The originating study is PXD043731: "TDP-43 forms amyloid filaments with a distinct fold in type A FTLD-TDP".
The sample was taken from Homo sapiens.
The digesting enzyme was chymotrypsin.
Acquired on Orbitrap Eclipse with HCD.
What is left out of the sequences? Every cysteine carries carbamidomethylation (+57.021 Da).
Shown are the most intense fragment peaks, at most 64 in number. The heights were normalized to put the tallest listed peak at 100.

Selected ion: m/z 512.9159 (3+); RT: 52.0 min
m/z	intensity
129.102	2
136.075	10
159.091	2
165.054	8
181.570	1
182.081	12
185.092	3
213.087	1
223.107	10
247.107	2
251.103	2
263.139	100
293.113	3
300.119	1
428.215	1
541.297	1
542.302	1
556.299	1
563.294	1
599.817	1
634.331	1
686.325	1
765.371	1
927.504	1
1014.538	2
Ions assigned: {"182.08": "y1", "136.08": "immonium Y", "185.09": "a2", "293.11": "y2-H2O", "159.09": "immonium W", "428.22": "b4", "541.30": "b5", "213.09": "b2", "300.12": "b3"}
Peptide call: DPSKIKWGDAGAEY
How sure: 90%
PTMs: none
Precursor mass error: +0.2 ppm
Explained intensity: 20%
From protein: Glyceraldehyde-3-phosphate dehydrogenase (GAPDH, P04406)
Residues: 81-94
Neutral mass: 1535.726 Da
Residues the ladder does not order: D1-P2, K6-E13